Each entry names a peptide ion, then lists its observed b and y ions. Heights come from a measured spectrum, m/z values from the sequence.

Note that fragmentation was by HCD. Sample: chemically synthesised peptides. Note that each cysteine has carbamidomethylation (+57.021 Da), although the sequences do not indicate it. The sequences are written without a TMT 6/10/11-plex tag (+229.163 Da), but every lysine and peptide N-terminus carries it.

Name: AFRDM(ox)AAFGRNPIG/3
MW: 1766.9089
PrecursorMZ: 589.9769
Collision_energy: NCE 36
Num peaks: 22
189.123 53 y2
286.176 438 y3
301.207 158 b1
302.692 263 b3²⁺
360.206 999 b4²⁺
380.709 53 y7²⁺
400.219 88 y4
433.723 105 b5²⁺
448.276 158 b2
451.746 35 y9²⁺
469.242 53 b6²⁺
504.760 123 b7²⁺
556.320 140 y5
578.295 175 b8²⁺
606.805 123 b9²⁺
613.342 438 y6
684.856 70 b10²⁺
734.362 403 y13²⁺
760.410 561 y7
831.447 473 y8
902.484 350 y9
1049.520 53 y10

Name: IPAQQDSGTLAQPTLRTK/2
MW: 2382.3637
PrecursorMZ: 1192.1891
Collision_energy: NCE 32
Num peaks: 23
343.254 677 b1
376.276 73 y1
440.307 21 b2
511.344 42 b3
633.424 21 y3
639.403 73 b4
751.449 104 y12²⁺
767.461 42 b5
882.488 187 b6
937.021 31 y15²⁺
944.609 208 y6
1004.555 21 b17²⁺
1021.066 999 y17²⁺
1072.668 83 y7
1127.589 94 b9
1143.705 62 y8
1256.789 42 y9
1311.711 52 b11
1414.858 21 y11
1439.769 52 b12
1501.890 208 y12
1616.917 42 y13
1744.975 31 y14

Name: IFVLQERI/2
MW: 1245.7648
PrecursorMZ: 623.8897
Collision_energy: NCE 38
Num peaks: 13
132.102 70 y1
288.203 420 y2
343.254 919 b1
417.246 60 y3
490.323 599 b2
558.342 270 b7²⁺
589.391 999 b3
658.388 190 y5
702.475 629 b4
757.457 170 y6
830.534 290 b5
904.525 799 y7
959.576 230 b6

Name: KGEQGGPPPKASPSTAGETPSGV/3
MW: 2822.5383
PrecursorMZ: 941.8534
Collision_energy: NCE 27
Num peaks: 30
175.108 10 y2
262.140 50 y3
359.193 999 y4
387.250 30 b3²⁺
451.279 20 b4²⁺
460.240 210 y5
479.790 20 b5²⁺
508.300 110 b6²⁺
556.827 120 b7²⁺
587.428 20 b1
605.353 20 b8²⁺
646.304 30 y7
717.341 20 y8
773.492 10 b3
818.389 10 y9
832.509 70 b10²⁺
868.027 110 b11²⁺
901.551 20 b4
904.983 70 y17²⁺
911.543 230 b12²⁺
933.494 20 y18²⁺
958.572 10 b5
1002.474 60 y11
1003.586 20 b14²⁺
1015.594 60 b6
1054.109 40 b15²⁺
1089.628 80 b16²⁺
1118.139 30 b17²⁺
1182.660 160 b18²⁺
1233.184 410 b19²⁺

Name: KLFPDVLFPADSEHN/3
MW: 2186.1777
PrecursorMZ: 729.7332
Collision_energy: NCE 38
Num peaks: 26
133.061 10 y1
270.120 280 y2
294.218 100 b1²⁺
350.760 150 b2²⁺
385.159 20 y7²⁺
399.162 20 y3
424.294 270 b3²⁺
486.194 50 y4
530.334 999 b5²⁺
579.868 490 b6²⁺
587.428 70 b1
601.221 40 y5
636.410 609 b7²⁺
672.258 30 y6
700.512 50 b2
709.944 200 b8²⁺
769.311 160 y7
793.989 10 b10²⁺
847.581 100 b3
851.503 30 b11²⁺
916.380 40 y8
959.540 20 b13²⁺
1059.660 90 b5
1158.729 70 b6
1271.813 80 b7
1418.881 60 b8

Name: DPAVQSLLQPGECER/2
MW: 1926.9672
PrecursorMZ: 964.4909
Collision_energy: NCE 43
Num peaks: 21
175.119 270 y1
304.162 60 y2
345.197 999 b1
442.250 150 b2
464.192 150 y3
513.287 350 b3
593.235 20 y4
612.355 190 b4
650.256 30 y5
740.414 110 b5
747.309 220 y6
827.446 130 b6
875.368 40 y7
940.530 40 b7
988.452 50 y8
1053.614 30 b8
1101.536 30 y9
1188.568 40 y10
1316.626 30 y11
1415.695 20 y12
1583.785 70 y14

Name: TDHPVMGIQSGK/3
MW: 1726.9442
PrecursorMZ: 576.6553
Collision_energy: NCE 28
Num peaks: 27
217.152 20 y2²⁺
260.668 10 y3²⁺
292.156 100 b3²⁺
324.698 70 y4²⁺
340.682 120 b4²⁺
376.276 70 y1
381.240 10 y5²⁺
390.216 779 b5²⁺
433.297 370 y2
446.245 100 b2
455.736 400 b6²⁺
475.271 70 y7²⁺
484.247 999 b7²⁺
520.329 769 y3
540.789 380 b8²⁺
573.331 210 y9²⁺
583.304 599 b3
604.818 370 b9²⁺
648.388 619 y4
761.472 70 y5
779.425 90 b5
818.493 260 y6
910.465 30 b6
949.534 230 y7
967.487 60 b7
1048.602 10 y8
1080.571 50 b8

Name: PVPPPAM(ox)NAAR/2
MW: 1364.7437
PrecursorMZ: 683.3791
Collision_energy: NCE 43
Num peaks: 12
175.119 280 y1
246.156 20 y2
317.193 30 y3
327.223 100 b1
422.211 40 y8²⁺
426.291 999 b2
431.236 100 y4
523.344 50 b3
746.361 20 y7
788.487 60 b6
843.414 30 y8
940.467 50 y9

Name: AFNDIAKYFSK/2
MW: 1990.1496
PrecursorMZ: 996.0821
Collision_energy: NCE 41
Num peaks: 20
301.207 370 b1
376.276 280 y1
448.276 120 b2
463.308 220 y2
562.319 140 b3
601.371 50 y6²⁺
609.866 40 b7²⁺
610.376 230 y3
657.913 100 y7²⁺
677.346 999 b4
691.398 80 b8²⁺
773.440 240 y4
790.430 240 b5
845.982 70 y10²⁺
861.467 210 b6
1130.697 110 y5
1201.734 160 y6
1218.725 160 b7
1314.819 110 y7
1381.788 80 b8